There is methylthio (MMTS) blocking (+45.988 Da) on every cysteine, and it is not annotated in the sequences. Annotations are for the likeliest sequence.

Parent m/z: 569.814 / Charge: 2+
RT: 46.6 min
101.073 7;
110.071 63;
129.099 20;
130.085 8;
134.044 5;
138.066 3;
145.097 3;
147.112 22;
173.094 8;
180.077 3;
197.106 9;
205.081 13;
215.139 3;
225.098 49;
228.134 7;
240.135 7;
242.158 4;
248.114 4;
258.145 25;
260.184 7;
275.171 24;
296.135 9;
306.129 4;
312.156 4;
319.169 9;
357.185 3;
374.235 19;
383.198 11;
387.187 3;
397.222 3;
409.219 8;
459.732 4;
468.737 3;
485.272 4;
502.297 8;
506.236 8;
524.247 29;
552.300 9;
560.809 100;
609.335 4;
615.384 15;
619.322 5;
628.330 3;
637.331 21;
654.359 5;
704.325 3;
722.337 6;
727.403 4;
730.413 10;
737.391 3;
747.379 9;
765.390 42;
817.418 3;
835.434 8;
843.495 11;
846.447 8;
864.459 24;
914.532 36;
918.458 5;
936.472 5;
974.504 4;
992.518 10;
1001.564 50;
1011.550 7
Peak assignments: y1 +K (147.11), y2 +Q (275.17), y4 +QV (502.30), y5 +I (615.38), y6 +D (730.41), y7 +L (843.50), y8 +A (914.53), y9 +S (1001.56), b2 +HS (225.10), b3 +A (296.14), b4 +L (409.22), b5 +D (524.25), b6 +I (637.33), b6++ (319.17), b7 +Q (765.39), b7++ (383.20), b8 +V (864.46), b9 +Q (992.52), y1-NH3 (130.09), y2-NH3 (258.15), y4-NH3 (485.27), b5-H2O (506.24), b6-H2O (619.32), b7-H2O (747.38), b8-H2O (846.45), b9-H2O (974.50), a2 (197.11), a6 (609.34), a7 (737.39), precursor-H2O++ (560.81), internal QV (228.13), internal SALD (387.19), immonium H (110.07)
Suggested sequence: HSALDIQVQK
Estimated probability: 60%
Other contenders: HASLDIQVQK (15%)
Neutral mass: 1137.613 Da

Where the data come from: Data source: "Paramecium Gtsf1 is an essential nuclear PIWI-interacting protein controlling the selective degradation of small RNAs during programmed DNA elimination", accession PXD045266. Species sampled: Paramecium triaurelia. Digest: trypsin. Run on LTQ Orbitrap Elite.